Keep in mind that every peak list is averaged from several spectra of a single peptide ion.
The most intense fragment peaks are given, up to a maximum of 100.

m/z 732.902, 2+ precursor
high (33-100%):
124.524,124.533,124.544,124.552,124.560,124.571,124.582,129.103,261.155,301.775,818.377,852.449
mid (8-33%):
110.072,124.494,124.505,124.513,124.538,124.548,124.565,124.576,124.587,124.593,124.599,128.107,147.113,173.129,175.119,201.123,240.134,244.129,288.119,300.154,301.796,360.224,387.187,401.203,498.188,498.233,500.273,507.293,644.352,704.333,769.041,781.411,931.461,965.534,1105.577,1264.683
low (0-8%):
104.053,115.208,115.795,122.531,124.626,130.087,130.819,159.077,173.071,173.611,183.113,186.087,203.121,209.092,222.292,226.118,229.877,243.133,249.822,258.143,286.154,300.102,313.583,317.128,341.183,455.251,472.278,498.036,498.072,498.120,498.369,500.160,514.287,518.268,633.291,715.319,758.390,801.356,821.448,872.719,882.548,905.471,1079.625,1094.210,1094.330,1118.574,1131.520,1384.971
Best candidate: VTGELIAHHFVNK
P(correct): 0.99
Modifications: none
Theoretical neutral mass: 1463.7885 Da
Share of listed intensity explained: 28%
Protein's organism: Escherichia coli
Annotated peaks: 147.113 [y1]; 261.155 [y2]; 360.224 [y3]; 507.293 [y4]; 644.352 [y5]; 781.411 [y6]; 852.449 [y7]; 965.534 [y8]; 1264.683 [y11]; 201.123 [b2]; 258.143 [b3]; 387.187 [b4]; 500.273 [b5]; 821.448 [b8]; 1105.577 [b10]; 129.103 [y1-H2O]; 130.087 [y1-NH3]; 244.129 [y2-NH3]; 183.113 [b2-H2O]; 240.134 [b3-H2O]; 173.129 [a2]; 472.278 [a5]; 288.119 [int. TGE]; 300.154 [int. GEL]; 401.203 [int. TGEL]; 110.072 [imm H]

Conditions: The sample was obtained from Escherichia coli. These are HCD spectra.